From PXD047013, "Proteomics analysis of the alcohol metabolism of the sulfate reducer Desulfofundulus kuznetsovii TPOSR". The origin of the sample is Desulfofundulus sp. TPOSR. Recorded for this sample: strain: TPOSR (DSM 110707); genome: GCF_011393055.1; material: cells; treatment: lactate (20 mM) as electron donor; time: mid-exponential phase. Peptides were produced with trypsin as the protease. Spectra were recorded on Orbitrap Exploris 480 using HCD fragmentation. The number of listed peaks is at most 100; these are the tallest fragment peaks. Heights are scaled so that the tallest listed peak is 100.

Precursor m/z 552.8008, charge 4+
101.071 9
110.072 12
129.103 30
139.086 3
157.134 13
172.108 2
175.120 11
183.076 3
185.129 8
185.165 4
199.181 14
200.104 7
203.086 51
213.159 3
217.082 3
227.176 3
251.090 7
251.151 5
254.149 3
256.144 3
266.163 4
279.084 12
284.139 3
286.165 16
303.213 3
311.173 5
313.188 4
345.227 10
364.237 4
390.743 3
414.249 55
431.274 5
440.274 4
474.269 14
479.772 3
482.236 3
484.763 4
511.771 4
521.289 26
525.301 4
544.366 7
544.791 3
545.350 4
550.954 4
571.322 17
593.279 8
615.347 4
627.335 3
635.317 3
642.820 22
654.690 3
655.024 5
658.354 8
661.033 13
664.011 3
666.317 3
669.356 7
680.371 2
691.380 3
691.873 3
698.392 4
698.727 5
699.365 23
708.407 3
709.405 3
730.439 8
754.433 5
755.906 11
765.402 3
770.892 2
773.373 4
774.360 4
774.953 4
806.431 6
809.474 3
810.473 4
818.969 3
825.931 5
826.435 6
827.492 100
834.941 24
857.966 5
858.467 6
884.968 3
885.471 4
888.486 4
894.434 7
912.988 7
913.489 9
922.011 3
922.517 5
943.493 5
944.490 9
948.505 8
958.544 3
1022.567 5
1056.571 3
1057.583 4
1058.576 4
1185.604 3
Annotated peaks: 303.21 y2 +RK; 440.27 y3 +H; 754.43 y6 +GEK; 593.28 y9 2+ +M[Oxidation]HM[Oxidation]; 642.82 y10 2+ +V; 699.37 y11 2+ +L; 755.91 y12 2+ +L; 806.43 y13 2+ +T; 834.94 y14 2+ +G; 912.99 y16 2+ +GV; 948.51 y17 2+ +A; 185.13 b2 +LA; 313.19 b3 +Q; 698.39 b8; 884.97 b17 2+; 129.10 y1-H2O; 825.93 y14-H2O 2+; 826.44 y14-NH3 2+; 680.37 b8-H2O; 944.49 b18-H2O 2+; 157.13 a2; 101.07 imm Q; 110.07 imm H; 885.47 b17 2+ isotope; 913.49 y16 2+ isotope
Call: LAQAGVGTLLVM[Oxidation]HM[Oxidation]GEKHRK
Estimated confidence: near certain, 99%
Close rivals: none close
Modifications: oxidation on M12 and oxidation on M14 | Chemical formula: C94H162N30O27S2 | Mass error: +3.3 ppm | Matched intensity: 29% | Cleavages seen: 12 of 19 | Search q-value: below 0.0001 | Precursor neutral mass: 2207.174 Da
Looks chimeric with: ILHKTDVGGVKIGLDSPEAVR (4+, m/z 551.82): 175.12 y1; 227.18 b2; 345.23 y3; 364.24 b3; 474.27 y4; 571.32 y5; 658.35 y6; 708.41 b6; 943.49 y9; 1056.57 y10